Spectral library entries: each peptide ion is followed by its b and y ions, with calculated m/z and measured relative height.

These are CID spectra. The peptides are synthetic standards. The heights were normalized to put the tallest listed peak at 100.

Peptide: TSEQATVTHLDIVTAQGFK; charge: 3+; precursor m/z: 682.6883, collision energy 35
929.489|100 = y(17) 2+
800.938|85 = y(15) 2+
864.968|81 = y(16) 2+
765.420|76 = y(14) 2+
651.346|40 = y(6)
750.414|33 = y(7)
665.362|31 = y(12) 2+
714.896|30 = y(13) 2+
648.825|26 = b(12) 2+
592.283|21 = b(11) 2+
978.525|15 = y(9)
863.499|13 = y(8)
973.005|13 = y(18) 2+
550.298|12 = y(5)
614.838|11 = y(11) 2+
698.359|10 = b(13) 2+
950.476|10 = b(18) 2+
517.225|9 = b(5)
748.883|8 = b(14) 2+
446.188|6 = b(4)
848.431|6 = b(16) 2+
1091.609|6 = y(10)
1183.559|6 = b(11)
479.261|5 = y(4)
351.203|4 = y(3)
618.273|4 = b(6)
1296.643|4 = b(12)
375.711|3 = y(7) 2+
478.228|3 = b(9) 2+
534.770|3 = b(10) 2+
717.341|3 = b(7)
876.942|3 = b(17) 2+
955.448|3 = b(9)
240.134|2 = y(4) 2+
318.130|2 = b(3)
432.253|2 = y(8) 2+
546.308|2 = y(10) 2+
784.402|2 = b(15) 2+
818.389|2 = b(8)
326.177|1 = y(6) 2+
489.766|1 = y(9) 2+

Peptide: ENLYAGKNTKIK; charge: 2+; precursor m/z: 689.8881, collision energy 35
625.367|100 = y(11) 2+
388.292|91 = y(3)
603.382|90 = y(5)
1232.663|61 = b(11)
560.293|52 = b(10) 2+
260.197|40 = y(2)
1119.579|36 = b(10)
489.340|31 = y(4)
991.484|22 = b(9)
616.835|20 = b(11) 2+
776.394|20 = b(7)
496.246|15 = b(9) 2+
388.701|13 = b(7) 2+
648.299|9 = b(6)
511.803|8 = y(9) 2+
890.437|8 = b(8)
859.536|7 = y(8)
430.272|6 = y(8) 2+
394.753|5 = y(7) 2+
357.177|4 = b(3)
568.345|4 = y(10) 2+
788.499|4 = y(7)
244.093|3 = b(2)
591.277|3 = b(5)
731.477|3 = y(6)
520.240|2 = b(4)
1022.599|1 = y(9)

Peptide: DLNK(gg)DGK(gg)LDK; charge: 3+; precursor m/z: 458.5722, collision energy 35
573.299|100 = y(8) 2+
516.278|15 = y(7) 2+
229.118|11 = b(2)
337.695|11 = y(5) 2+
629.841|11 = y(9) 2+
375.224|8 = y(3)
556.788|8 = b(8) 2+
614.302|8 = b(9) 2+
395.209|6 = y(6) 2+
262.140|5 = y(2)
700.326|5 = b(5)
500.246|4 = b(7) 2+
585.299|4 = b(4)
147.113|3 = y(1)
379.177|3 = b(6) 2+
674.383|3 = y(5)
309.184|2 = y(4) 2+
343.161|2 = b(3)
350.667|2 = b(5) 2+
617.362|2 = y(4)
789.410|2 = y(6)

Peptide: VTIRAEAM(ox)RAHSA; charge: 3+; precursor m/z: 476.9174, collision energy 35
626.833|100 = b(11) 2+
665.338|63 = y(12) 2+
614.814|54 = y(11) 2+
670.388|46 = b(6)
380.182|25 = y(7) 2+
371.216|21 = b(7) 2+
558.303|21 = b(10) 2+
177.087|17 = y(2)
201.123|8 = b(2)
314.146|8 = y(3)
522.785|8 = b(9) 2+

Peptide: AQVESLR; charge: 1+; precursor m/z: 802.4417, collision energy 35
375.235|100 = y(3)
603.346|15 = y(5)
299.171|11 = b(3)
428.214|9 = b(4)
628.330|9 = b(6)
504.278|8 = y(4)
515.246|8 = b(5)
288.203|7 = y(2)
731.405|4 = y(6)

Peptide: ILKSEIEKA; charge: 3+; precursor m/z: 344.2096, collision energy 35
459.269|100 = y(8) 2+
402.727|39 = y(7) 2+
338.679|10 = y(6) 2+
227.175|4 = b(2)
676.351|4 = y(6)
571.345|2 = b(5)
230.642|1 = y(4) 2+
286.176|1 = b(5) 2+
471.287|1 = b(8) 2+

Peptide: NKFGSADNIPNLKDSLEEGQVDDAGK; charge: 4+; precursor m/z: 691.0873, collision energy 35
907.942|100 = y(17) 2+
474.233|27 = b(9) 2+
605.304|23 = b(6)
505.225|22 = y(5)
604.294|19 = y(6)
720.331|19 = b(7)
947.458|19 = b(9)
658.325|18 = b(18) 3+
922.463|18 = b(17) 2+
753.041|15 = b(21) 3+
986.984|12 = b(18) 2+
789.374|11 = y(8)
834.374|11 = b(8)
857.942|10 = b(16) 2+
1079.524|10 = b(20) 2+
615.311|9 = b(17) 3+
732.352|7 = y(7)
853.405|6 = b(24) 3+
720.019|5 = b(20) 3+
859.416|5 = y(16) 2+
918.416|5 = y(9)
1015.495|5 = b(19) 2+
801.400|4 = b(15) 2+
840.401|4 = y(24) 3+
390.198|3 = y(4)
395.190|3 = y(8) 2+
417.691|3 = b(8) 2+
636.323|3 = b(12) 2+
743.361|3 = y(21) 3+
791.384|3 = b(22) 3+
802.394|3 = y(15) 2+
275.171|2 = y(3)
524.233|2 = y(10) 2+
643.325|2 = y(18) 3+
757.884|2 = b(14) 2+
772.371|2 = y(22) 3+
829.726|2 = b(23) 3+
872.412|2 = b(25) 3+
1047.459|2 = y(10)
366.680|1 = y(7) 2+
534.267|1 = b(5)
624.291|1 = y(12) 2+
745.852|1 = y(14) 2+

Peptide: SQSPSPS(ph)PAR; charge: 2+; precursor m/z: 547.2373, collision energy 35
791.345|100 = y(7)
878.377|68 = y(8)
216.098|48 = b(2)
439.692|44 = y(8) 2+
303.130|36 = b(3)
396.176|31 = y(7) 2+
607.260|24 = y(5)
487.215|19 = b(5)
503.721|11 = y(9) 2+
343.209|10 = y(3)
694.292|7 = y(6)
510.207|6 = y(4)
347.650|4 = y(6) 2+
304.134|3 = y(5) 2+
400.183|3 = b(4)
751.266|3 = b(7)
175.119|1 = y(1)
919.356|1 = b(9)